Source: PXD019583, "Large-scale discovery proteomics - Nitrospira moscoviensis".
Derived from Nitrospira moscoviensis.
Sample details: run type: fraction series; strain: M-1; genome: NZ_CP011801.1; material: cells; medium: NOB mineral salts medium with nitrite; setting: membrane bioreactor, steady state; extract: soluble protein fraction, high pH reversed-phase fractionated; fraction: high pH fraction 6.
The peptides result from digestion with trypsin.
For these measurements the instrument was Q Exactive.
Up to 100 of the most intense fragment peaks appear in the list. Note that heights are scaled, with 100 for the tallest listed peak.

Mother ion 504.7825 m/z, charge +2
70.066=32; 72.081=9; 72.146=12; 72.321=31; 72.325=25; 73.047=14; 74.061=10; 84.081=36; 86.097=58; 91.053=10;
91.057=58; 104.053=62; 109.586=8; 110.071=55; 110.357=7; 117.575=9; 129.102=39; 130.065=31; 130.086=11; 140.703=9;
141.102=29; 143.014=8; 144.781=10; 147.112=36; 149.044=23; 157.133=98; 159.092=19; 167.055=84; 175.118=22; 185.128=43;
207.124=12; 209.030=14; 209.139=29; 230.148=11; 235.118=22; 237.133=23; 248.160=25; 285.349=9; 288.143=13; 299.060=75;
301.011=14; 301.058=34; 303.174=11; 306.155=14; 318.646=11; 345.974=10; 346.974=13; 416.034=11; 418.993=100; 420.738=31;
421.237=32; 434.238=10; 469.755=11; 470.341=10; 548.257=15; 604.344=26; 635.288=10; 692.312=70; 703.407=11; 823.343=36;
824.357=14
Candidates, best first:
1) APHVVAWTK, very high, 99%
Elemental formula: C48H73N13O11 | Calculated mass: 1007.5553 Da | Intensity explained: 28% | Bond coverage: 6 of 8 | From protein: Uncharacterized protein (NITMOv2_2235, A0A0K2GCG4) | Position in protein: 93-101 | Observed mass: 1007.550 Da
Fragment assignments:
147.112: y1
248.160: y2
434.238: y3
604.344: y5
703.407: y6
420.738: y7++
306.155: b3
129.102: y1-H2O
130.086: y1-NH3
230.148: y2-H2O
288.143: b3-H2O
141.102: a2
70.066: imm P
72.081: imm V
74.061: imm T
84.081: imm K-NH3
110.071: imm H
159.092: imm W
421.237: y7++ isotope